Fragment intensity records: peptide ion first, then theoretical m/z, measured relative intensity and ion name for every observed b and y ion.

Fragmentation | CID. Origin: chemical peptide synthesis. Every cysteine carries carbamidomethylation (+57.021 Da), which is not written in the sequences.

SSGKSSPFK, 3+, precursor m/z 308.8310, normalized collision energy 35
147.113:17 y1
175.071:20 b2
196.121:13 y3^2+
267.630:9 b6^2+
283.153:4 y5^2+
294.181:7 y2
360.188:9 b4
375.711:100 y7^2+
389.690:2 b8^2+
391.234:20 y3
419.227:59 y8^2+
534.252:2 b6
565.298:2 y5

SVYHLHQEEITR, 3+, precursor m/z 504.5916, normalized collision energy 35
187.108:4 b2
276.167:3 y2
300.661:2 b5^2+
369.190:2 b6^2+
388.201:5 y6^2+
389.251:3 y3
433.219:6 b7^2+
456.730:5 y7^2+
487.230:7 b4
497.741:4 b8^2+
513.272:5 y8^2+
518.293:5 y4
562.262:4 b9^2+
581.802:20 y9^2+
600.314:2 b5
647.336:7 y5
663.333:100 y10^2+
737.373:6 b6
775.394:4 y6
912.453:3 y7
1025.537:2 y8

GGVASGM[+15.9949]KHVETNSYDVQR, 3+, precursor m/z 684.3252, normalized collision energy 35
214.119:7 b3
259.140:3 y4^2+
285.156:8 b4
303.178:4 y2
340.672:8 y5^2+
352.673:2 b8^2+
372.188:6 b5
384.188:4 y6^2+
402.246:39 y3
421.203:16 b9^2+
429.209:15 b6
441.209:2 y7^2+
470.737:21 b10^2+
491.733:4 y8^2+
517.273:15 y4
535.258:39 b11^2+
556.254:11 y9^2+
576.245:11 b7
585.782:15 b12^2+
605.789:14 y10^2+
642.804:28 b13^2+
674.318:13 y11^2+
680.336:5 y5
704.340:3 b8
738.365:5 y12^2+
767.368:38 y6
811.883:3 y13^2+
825.365:43 b16^2+
840.394:57 y14^2+
841.398:10 b9
874.899:10 b17^2+
881.411:24 y7
883.910:100 y15^2+
919.429:59 y16^2+
938.928:5 b18^2+
940.467:4 b10
968.963:2 y17^2+
982.459:42 y8
997.473:2 y18^2+
1069.510:4 b11
1111.501:33 y9
1170.557:2 b12
1210.570:5 y10
1347.629:4 y11

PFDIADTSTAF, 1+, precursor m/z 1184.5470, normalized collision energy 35
360.155:26 b3
473.239:19 b4
526.251:6 y5
544.277:32 b5
641.278:15 y6
659.304:94 b6
712.315:6 y7
760.351:42 b7
825.399:5 y8
847.383:26 b8
948.431:29 b9
1019.468:100 b10

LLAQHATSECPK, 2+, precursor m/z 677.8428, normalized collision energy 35
227.175:12 b2
244.166:12 y2
298.213:6 b3
404.196:21 y3
411.727:2 b8^2+
426.271:5 b4
465.211:26 y8^2+
529.240:6 y9^2+
533.239:6 y4
556.264:11 b10^2+
563.330:30 b5
564.759:100 y10^2+
620.271:23 y5
621.301:33 y11^2+
634.367:28 b6
721.319:56 y6
735.415:10 b7
792.356:88 y7
822.447:3 b8
929.415:85 y8
951.489:18 b9
1057.473:11 y9
1111.520:26 b10
1128.510:17 y10

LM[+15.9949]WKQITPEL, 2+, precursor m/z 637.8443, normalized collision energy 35
261.127:5 b2
358.197:71 y3
447.206:3 b3
459.245:27 y4
507.785:3 y8^2+
572.329:20 y5
581.302:3 y9^2+
700.388:1 y6
703.360:2 b5
816.444:27 b6
828.483:5 y7
917.491:100 b7
1014.544:18 b8

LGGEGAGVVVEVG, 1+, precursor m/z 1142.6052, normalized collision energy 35
641.325:6 b8
740.394:19 b9
786.436:2 y9
839.462:25 b10
915.478:1 y10
968.505:44 b11
972.500:3 y11
1067.573:100 b12